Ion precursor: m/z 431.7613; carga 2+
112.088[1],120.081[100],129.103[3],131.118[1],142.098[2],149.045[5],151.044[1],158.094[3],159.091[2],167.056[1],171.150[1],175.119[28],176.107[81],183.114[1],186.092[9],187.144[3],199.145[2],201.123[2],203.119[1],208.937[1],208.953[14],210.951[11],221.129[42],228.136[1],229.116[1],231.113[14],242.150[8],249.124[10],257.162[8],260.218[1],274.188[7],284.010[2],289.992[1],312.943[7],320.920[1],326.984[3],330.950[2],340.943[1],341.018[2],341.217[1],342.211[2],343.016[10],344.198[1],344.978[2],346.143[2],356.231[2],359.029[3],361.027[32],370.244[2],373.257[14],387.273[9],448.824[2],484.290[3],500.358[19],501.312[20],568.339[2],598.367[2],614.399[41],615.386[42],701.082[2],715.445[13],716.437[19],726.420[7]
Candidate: FTLQVVR
How sure: 0.99
Molecular formula: C40H67N11O10; Calculated monoisotopic mass: 861.5072 Da; Precursor mass error: +0.9 ppm; Bonds covered: 6 of 6; Protein: Vang-like protein 1 (VANGL1, Q8TAA9); Protein positions: 250-256; Protein's organism: Homo sapiens; Residues whose order the peaks leave open: none
Fragment assignments:
112.088  R-NH3 immonium
120.081  F immonium
158.094  y1-NH3
171.150  int VV-CO
175.119  y1
199.145  int VV
221.129  a2
228.136  int QV
231.113  b2-H2O
242.150  int LQ
249.124  b2
257.162  y2-NH3
274.188  y2
341.217  int LQV
344.198  b3-H2O
356.231  y3-NH3
373.257  y3
484.290  y4-NH3
501.312  y4
614.399  y5
715.445  y6

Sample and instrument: The biological material was derived from Homo sapiens. These are HCD spectra.